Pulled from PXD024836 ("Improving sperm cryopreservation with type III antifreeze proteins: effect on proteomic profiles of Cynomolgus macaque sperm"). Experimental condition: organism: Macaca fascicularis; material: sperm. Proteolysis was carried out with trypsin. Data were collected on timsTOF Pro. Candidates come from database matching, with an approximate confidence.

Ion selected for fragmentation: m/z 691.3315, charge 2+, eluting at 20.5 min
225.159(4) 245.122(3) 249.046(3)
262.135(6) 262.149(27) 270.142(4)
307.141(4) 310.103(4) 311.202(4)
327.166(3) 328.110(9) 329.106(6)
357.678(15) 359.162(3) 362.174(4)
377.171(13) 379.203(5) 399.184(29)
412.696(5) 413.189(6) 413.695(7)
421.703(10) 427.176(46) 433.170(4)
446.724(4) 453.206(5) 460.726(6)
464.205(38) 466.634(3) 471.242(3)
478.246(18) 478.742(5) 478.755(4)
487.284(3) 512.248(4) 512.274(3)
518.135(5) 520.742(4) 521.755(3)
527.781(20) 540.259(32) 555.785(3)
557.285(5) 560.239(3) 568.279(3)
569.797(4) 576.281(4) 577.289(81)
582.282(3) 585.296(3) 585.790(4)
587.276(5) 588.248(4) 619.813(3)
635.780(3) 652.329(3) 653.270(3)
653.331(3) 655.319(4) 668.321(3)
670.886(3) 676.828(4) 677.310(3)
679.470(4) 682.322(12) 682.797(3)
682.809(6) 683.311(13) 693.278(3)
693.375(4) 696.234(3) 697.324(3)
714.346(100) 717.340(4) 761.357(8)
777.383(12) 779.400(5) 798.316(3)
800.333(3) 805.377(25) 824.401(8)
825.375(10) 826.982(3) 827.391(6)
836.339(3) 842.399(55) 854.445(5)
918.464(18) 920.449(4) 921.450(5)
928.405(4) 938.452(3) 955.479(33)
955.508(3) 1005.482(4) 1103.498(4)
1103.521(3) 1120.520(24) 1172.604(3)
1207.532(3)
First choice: (-18.01)-ETDVLQHLSDSR 75%
Observed mass: 1380.648 Da
Annotation:
245.12 → y2-NH3
262.15 → y2
310.10 → b3-H2O
328.11 → b3
357.68 → y6++
359.16 → y3-H2O
377.17 → y3
379.20 → int(LQH)
399.18 → a4
412.70 → y7-H2O++
413.19 → y7-NH3++
421.70 → y7++
427.18 → b4
453.21 → int(HLSD)
464.21 → y4
478.25 → y8++
527.78 → y9++
540.26 → b5
576.28 → y10-H2O++
577.29 → y5
585.30 → y10++
668.32 → b6
682.32 → prec-H2O++
682.81 → prec-NH3++
697.32 → y6-NH3
714.35 → y6
777.38 → a7
805.38 → b7
824.40 → y7-H2O
825.38 → y7-NH3
842.40 → y7
918.46 → b8
938.45 → y8-NH3
955.48 → y8
1005.48 → b9
1103.50 → b10-NH3
1120.52 → b10
1207.53 → b11